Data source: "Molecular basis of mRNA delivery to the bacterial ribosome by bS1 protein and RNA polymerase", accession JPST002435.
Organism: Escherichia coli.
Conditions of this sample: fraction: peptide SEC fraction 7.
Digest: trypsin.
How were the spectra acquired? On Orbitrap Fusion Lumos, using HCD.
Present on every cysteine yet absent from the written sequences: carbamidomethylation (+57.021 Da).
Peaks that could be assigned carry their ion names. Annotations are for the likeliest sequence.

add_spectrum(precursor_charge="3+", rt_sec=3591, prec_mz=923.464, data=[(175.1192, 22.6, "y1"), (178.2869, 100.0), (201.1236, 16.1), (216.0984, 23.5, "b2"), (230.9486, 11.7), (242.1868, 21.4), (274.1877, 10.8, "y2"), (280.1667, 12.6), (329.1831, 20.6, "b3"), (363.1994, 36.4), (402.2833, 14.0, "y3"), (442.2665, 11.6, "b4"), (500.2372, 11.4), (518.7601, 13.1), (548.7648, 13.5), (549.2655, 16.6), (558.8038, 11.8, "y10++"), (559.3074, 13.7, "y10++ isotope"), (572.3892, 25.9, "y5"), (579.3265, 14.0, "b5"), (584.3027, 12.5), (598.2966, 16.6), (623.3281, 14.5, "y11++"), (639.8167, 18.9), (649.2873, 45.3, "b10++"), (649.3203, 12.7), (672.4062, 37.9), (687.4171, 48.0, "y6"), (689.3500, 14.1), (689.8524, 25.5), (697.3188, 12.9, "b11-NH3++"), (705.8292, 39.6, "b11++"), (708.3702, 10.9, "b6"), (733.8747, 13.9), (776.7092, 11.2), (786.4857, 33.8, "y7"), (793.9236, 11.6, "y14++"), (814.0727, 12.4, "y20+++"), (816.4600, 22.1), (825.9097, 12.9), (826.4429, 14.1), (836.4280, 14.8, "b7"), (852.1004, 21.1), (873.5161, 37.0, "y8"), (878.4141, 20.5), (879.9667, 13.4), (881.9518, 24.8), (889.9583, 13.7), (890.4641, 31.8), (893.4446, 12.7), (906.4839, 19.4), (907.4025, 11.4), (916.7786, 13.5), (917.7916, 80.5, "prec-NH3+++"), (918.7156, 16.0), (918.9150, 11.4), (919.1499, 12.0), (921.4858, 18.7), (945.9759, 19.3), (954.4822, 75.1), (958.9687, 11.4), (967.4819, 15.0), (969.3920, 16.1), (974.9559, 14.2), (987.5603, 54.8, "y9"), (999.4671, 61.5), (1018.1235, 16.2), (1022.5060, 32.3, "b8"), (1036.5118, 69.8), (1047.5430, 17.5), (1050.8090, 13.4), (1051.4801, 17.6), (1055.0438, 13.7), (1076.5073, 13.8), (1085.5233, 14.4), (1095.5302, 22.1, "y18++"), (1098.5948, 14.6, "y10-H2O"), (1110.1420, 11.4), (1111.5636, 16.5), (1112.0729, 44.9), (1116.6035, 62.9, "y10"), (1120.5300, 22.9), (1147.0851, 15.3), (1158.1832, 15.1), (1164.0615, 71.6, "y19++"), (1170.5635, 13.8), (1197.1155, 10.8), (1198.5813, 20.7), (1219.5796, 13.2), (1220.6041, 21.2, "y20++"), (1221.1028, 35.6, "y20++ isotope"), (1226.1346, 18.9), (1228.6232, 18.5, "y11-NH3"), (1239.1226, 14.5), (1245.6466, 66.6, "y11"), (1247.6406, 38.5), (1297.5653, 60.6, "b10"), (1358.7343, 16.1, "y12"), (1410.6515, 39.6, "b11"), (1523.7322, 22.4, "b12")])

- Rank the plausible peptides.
  NTLLHEQWCDLLEENSVDAVKVR
How sure: 99%